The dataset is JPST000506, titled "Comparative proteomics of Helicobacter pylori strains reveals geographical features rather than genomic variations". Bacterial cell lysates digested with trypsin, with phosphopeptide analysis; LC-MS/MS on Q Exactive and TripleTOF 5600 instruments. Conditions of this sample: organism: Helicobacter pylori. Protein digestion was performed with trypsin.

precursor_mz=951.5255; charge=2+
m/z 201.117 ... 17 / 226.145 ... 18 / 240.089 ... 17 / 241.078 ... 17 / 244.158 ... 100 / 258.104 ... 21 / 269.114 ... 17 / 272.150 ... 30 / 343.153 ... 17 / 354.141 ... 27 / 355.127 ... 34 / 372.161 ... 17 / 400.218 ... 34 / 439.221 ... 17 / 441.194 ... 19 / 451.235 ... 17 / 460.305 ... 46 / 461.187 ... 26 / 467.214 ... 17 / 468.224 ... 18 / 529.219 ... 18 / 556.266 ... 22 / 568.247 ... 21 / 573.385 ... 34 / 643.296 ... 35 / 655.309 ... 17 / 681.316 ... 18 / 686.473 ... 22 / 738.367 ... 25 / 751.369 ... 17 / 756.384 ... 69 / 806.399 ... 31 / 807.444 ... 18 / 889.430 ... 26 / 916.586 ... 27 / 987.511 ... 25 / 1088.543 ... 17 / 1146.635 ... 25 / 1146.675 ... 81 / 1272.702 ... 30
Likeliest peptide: [+57.0215]-TLQENITETELLSLIK
Probability: 0.75
Neutral mass: 1901.036 Da
Fragment assignments:
m/z 201.117 ... 17 int. LS / 226.145 ... 18 unassigned / 240.089 ... 17 unassigned / 241.078 ... 17 unassigned / 244.158 ... 100 a2 / 258.104 ... 21 int. QE / 269.114 ... 17 unassigned / 272.150 ... 30 b2 / 343.153 ... 17 unassigned / 354.141 ... 27 unassigned / 355.127 ... 34 unassigned / 372.161 ... 17 unassigned / 400.218 ... 34 b3 / 439.221 ... 17 unassigned / 441.194 ... 19 unassigned / 451.235 ... 17 unassigned / 460.305 ... 46 y4 / 461.187 ... 26 int. TETE / 467.214 ... 17 unassigned / 468.224 ... 18 unassigned / 529.219 ... 18 unassigned / 556.266 ... 22 unassigned / 568.247 ... 21 unassigned / 573.385 ... 34 y5 / 643.296 ... 35 b5 / 655.309 ... 17 unassigned / 681.316 ... 18 unassigned / 686.473 ... 22 y6 / 738.367 ... 25 b6-H2O / 751.369 ... 17 unassigned / 756.384 ... 69 b6 / 806.399 ... 31 unassigned / 807.444 ... 18 y14-NH3^2 / 889.430 ... 26 unassigned / 916.586 ... 27 y8 / 987.511 ... 25 unassigned / 1088.543 ... 17 unassigned / 1146.635 ... 25 unassigned / 1146.675 ... 81 y10 / 1272.702 ... 30 unassigned